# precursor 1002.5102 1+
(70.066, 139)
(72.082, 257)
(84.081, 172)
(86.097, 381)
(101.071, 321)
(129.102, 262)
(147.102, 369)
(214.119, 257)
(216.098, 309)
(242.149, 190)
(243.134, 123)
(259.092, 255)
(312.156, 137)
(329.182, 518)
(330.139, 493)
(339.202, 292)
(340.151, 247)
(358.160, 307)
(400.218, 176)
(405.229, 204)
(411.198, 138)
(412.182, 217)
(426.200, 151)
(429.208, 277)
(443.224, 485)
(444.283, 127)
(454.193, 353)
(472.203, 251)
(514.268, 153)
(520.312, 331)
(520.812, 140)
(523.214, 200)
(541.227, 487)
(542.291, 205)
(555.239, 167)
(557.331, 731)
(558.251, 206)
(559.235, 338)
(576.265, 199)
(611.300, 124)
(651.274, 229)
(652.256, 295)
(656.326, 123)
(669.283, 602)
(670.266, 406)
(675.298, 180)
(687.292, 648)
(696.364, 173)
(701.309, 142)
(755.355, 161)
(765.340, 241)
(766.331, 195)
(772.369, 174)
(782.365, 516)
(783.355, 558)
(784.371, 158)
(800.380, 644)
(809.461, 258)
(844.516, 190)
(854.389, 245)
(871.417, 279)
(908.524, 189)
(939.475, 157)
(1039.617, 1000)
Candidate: EEVNSQIAL
Confidence: 0.99
Mods: none
Elemental formula: C42H71N11O17
Theoretical neutral mass: 1001.5029 Da
Bond coverage: 7 of 8
Species: Homo sapiens
Assigned peaks: y4+ (444.283), b2+ +EE (259.092), b3+ +V (358.160), b4+ +N (472.203), b5+ +S (559.235), b6+ +Q (687.292), b7+ +I (800.380), b8+ +A (871.417), b4-H2O+ (454.193), b5-H2O+ (541.227), b6-H2O+ (669.283), b6-NH3+ (670.266), b7-H2O+ (782.365), b7-NH3+ (783.355), b8-NH3+ (854.389), internal SQI (329.182), internal NSQ (330.139), internal SQIA (400.218), internal VNSQ (429.208), internal NSQI (443.224), V immonium (72.082), L/I immonium (86.097), Q immonium (101.071)

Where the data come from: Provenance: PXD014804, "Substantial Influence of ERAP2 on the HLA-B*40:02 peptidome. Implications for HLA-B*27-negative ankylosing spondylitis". The specimen is from Homo sapiens. HLA class I peptides immunopurified from 1x10^9 cells with W6/32 antibody, eluted with 1% TFA, 5 kDa filtered; Reprosil C18-Aqua capillary column, 180 min 7-40% acetonitrile gradient, Q Exactive Plus data-dependent MS/MS. Recorded for this sample: strain: HMy2.C1R transfected with HLA-B*40:02; material: B lymphoblastoid cells; extract: HLA class I-bound peptides (W6/32 immunoaffinity, acid elution). No protease was added before measurement. Spectra were acquired by HCD fragmentation.